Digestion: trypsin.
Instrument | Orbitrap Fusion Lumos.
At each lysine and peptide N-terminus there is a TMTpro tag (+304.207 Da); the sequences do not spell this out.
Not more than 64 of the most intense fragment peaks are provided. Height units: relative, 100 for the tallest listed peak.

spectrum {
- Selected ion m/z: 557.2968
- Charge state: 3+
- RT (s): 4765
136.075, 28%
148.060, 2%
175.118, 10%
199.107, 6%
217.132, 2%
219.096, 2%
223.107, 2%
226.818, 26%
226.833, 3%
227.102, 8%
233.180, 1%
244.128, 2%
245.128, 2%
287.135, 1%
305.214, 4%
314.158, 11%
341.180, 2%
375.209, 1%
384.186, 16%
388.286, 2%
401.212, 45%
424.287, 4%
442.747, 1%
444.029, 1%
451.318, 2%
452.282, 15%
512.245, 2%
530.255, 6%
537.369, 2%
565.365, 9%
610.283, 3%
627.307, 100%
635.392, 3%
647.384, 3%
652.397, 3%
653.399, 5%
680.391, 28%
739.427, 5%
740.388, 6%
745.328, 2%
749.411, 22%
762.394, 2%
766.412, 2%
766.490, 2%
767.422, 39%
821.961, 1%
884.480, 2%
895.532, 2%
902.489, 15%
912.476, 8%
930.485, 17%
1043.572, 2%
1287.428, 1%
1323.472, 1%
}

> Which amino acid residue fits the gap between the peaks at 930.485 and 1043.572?
A residue mass of 113.084, that of leucine or isoleucine (L/I), matches the observed gap of 113.087.

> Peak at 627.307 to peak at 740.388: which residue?
A gap of 113.081 fits leucine or isoleucine (L/I), residue mass 113.084.

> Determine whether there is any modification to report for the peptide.
No modification to report.

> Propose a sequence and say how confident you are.
* FLDSYIPEPER - 99%

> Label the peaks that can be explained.
136.075 (Y immonium), 175.118 (y1), 199.107 (internal PE-CO), 227.102 (internal PE), 287.135 (y2-NH3), 305.214 (whole tag), 314.158 (y5^2+), 384.186 (y3-NH3), 401.212 (y3), 424.287 (a1), 452.282 (b1), 512.245 (y4-H2O), 530.255 (y4), 537.369 (a2), 565.365 (b2), 610.283 (y5-NH3), 627.307 (y5), 652.397 (a3), 680.391 (b3), 739.427 (a4), 740.388 (y6), 749.411 (b4-H2O), 767.422 (b4), 902.489 (a5), 912.476 (b5-H2O), 930.485 (b5), 1043.572 (b6)

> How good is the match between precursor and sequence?
Calculated m/z: 557.2967; error: +0.1 ppm.